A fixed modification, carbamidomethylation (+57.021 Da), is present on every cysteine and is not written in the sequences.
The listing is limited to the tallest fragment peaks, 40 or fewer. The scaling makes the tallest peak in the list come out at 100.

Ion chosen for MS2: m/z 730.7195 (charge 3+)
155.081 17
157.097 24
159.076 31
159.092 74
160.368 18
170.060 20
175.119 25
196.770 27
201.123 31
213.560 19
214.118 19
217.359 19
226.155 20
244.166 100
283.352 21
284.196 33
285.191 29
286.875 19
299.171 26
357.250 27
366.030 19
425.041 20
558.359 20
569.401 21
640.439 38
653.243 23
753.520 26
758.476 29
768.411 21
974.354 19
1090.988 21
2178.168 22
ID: SADTDYVQAVSNWLAVLLPK, probability 90%
Modifications: none
Calculated mass: 2189.1368 Da
Mass error: -0.1 ppm
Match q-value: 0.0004
Protein match: Beta-galactosidase (glb1l, A0A8C4DAQ0)
Species: Dicentrarchus labrax
Order not shown by the fragments: S1-A2, D3-Y6, V7-W13, V16-L17, P19-K20
Fragment matches: 159.076 b2; 159.092 imm W; 226.155 y2-H2O; 244.166 y2; 284.196 int LAV; 299.171 int VQA; 357.250 y3; 569.401 y5; 640.439 y6; 653.243 b6; 753.520 y7

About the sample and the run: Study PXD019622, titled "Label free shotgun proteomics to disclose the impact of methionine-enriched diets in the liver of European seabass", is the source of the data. The sample under study is from Dicentrarchus labrax. Conditions of this sample: material: liver; time: 85 days of feeding. The digesting enzyme was trypsin. Spectra from Q Exactive.